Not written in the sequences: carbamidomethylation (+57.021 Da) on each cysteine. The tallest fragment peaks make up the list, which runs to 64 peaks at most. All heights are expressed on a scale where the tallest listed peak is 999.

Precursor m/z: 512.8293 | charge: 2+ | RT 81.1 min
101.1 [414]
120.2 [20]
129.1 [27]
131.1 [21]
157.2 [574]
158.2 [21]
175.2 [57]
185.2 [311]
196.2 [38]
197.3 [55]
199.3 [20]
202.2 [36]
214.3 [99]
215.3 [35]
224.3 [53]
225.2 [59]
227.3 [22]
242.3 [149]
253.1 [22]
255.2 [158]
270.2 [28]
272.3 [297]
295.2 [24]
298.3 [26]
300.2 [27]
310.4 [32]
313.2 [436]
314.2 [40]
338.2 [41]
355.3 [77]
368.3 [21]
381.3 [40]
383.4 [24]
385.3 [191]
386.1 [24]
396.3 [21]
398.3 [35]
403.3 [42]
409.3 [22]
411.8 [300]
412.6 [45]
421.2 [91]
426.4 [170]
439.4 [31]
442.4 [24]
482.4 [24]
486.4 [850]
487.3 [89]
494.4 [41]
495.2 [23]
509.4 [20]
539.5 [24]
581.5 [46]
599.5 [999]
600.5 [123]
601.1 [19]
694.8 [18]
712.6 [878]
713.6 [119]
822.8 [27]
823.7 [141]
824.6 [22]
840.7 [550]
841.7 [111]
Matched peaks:
* 175.2 = y1
* 272.3 = y2
* 385.3 = y3
* 486.4 = y4
* 599.5 = y5
* 712.6 = y6
* 840.7 = y7
* 421.2 = y7++
* 185.2 = b2
* 313.2 = b3
* 426.4 = b4
* 539.5 = b5
* 255.2 = y2-NH3
* 368.3 = y3-NH3
* 581.5 = y5-H2O
* 823.7 = y7-NH3
* 295.2 = b3-H2O
* 409.3 = b4-NH3
* 157.2 = a2 or y1-H2O
* 487.3 = y4 isotope
* 600.5 = y5 isotope
* 713.6 = y6 isotope
* 824.6 = y7-NH3 isotope
* 841.7 = y7 isotope
Ranked matches:
* ALQLLTLPR (prob. 0.99)
Modifications: none
Molecular formula: C47H85N13O12
Calculated monoisotopic mass: 1023.6441 Da
Share of listed intensity explained: 75%
Protein: DNA topoisomerase 1 (topA, Q9RUL0)
Protein positions: 772-780
Order not fixed by the main ion series: A1-L2

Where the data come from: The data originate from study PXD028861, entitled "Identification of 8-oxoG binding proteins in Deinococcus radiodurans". The sample was taken from Deinococcus radiodurans R1 = ATCC 13939 = DSM 20539. Experimental condition: strain: R1 (ATCC 13939); material: whole-cell lysate; genotype: wild type; treatment: 8-oxoG-modified RNA bait; medium: TGY; time: harvested at OD600 0.8; extract: RNA affinity pull-down eluate. The protease here was trypsin. The data were collected using HCD fragmentation. MS2 resolution: low (0.5 m/z tolerance).